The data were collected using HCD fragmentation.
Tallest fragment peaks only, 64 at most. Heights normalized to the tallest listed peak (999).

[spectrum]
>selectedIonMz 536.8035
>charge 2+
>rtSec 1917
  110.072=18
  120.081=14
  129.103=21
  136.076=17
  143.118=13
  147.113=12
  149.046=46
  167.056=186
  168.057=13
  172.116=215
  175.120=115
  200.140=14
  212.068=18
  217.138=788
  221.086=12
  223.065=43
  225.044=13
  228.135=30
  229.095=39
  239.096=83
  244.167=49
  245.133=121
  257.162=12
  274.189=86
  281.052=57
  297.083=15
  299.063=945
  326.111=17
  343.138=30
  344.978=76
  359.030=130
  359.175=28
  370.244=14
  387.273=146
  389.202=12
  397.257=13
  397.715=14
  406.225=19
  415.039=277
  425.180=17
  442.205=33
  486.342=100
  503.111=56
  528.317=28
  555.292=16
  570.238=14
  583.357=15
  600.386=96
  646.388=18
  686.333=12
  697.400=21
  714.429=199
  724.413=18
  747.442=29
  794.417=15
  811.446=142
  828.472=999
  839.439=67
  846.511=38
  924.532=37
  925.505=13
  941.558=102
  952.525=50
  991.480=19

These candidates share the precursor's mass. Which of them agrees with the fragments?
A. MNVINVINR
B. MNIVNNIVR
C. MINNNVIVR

Answer: C
The counts of b and y ions that match are 2 for A, 7 for B and 11 for C.

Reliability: confident, 99%
Peak annotations:
828.47 y(7)
217.14 a(2)
714.43 y(6)
387.27 y(3)
811.45 y(7)-NH3
245.13 b(2)
175.12 y(1)
941.56 y(8)
486.34 y(4)
600.39 y(5)
274.19 y(2)
229.10 NN internal
924.53 y(8)-NH3
442.21 NNNV internal
228.14 IN internal
343.14 NNN internal
359.18 b(3)
697.40 y(6)-NH3
406.23 y(7)-NH3²⁺
583.36 y(5)-NH3
570.24 b(5)-NH3
200.14 IN-CO internal
370.24 y(3)-NH3
686.33 b(6)
257.16 y(2)-NH3